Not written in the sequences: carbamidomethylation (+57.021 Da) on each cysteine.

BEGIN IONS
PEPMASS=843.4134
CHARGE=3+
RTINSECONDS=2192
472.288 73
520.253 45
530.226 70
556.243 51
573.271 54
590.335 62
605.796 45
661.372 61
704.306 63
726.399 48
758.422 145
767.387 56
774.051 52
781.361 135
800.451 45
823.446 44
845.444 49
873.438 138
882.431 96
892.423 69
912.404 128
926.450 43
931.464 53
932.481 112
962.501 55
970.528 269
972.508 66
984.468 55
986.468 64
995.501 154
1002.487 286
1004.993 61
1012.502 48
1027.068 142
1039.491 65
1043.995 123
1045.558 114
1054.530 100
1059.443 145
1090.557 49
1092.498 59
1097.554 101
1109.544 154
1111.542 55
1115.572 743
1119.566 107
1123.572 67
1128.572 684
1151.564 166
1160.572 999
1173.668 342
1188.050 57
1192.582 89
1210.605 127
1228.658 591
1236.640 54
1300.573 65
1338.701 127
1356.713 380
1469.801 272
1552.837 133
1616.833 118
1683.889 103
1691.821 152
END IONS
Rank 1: AHPDVFNMM[Oxidation]LQILEDGRLTD[Dehydrated]SK
How sure: tentative, 55%
Close rivals: AHPDVFNMM[Oxidation]LQILEDGRLT[Dehydrated]DSK (doubtful, 20%); AHPDVFNMM[Oxidation]LQILEDGRLTDS[Dehydrated]K (doubtful, 10%)
The fragments leave the site open.
Neutral mass: 2527.218 Da
Peak labels (first sequence): y(7) (758.42) | y(8) +D (873.44) | y(9) +E (1002.49) | y(10) +L (1115.57) | y(11) +I (1228.66) | y(12) +Q (1356.71) | y(13) +L (1469.80) | y(14) +M[Oxidation] (1616.83) | y(16) 2+ +NM (931.46) | y(17) 2+ +F (1004.99) | y(18) 2+ +V (1054.53) | y(20) 2+ +PD (1160.57) | y(20) 3+ (774.05) | b(5) (520.25) | b(7) +FN (781.36) | b(8) +M (912.40) | b(9) +M[Oxidation] (1059.44) | b(9) 2+ (530.23) | b(11) +LQ (1300.57) | y(9)-H2O (984.47) | y(10)-H2O (1097.55) | y(12)-H2O (1338.70) | y(13)-H2O 2+ (726.40) | y(14)-CH4SO (1552.84) | y(20)-CH4SO 2+ (1128.57) | y(20)-H2O 2+ (1151.56) | int. PDVFN (573.27) | int. PDVFNM (704.31)

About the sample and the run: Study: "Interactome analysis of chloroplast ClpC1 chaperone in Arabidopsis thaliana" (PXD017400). The sample material stems from Arabidopsis thaliana. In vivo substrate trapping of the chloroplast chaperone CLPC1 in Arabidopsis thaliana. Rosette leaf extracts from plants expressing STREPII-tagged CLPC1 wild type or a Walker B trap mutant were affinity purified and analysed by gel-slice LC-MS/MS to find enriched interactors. Sample conditions: material: rosette leaf, StrepTactin affinity eluate. Enzymatic digestion was performed using trypsin. Measurements were performed with Q Exactive as the instrument.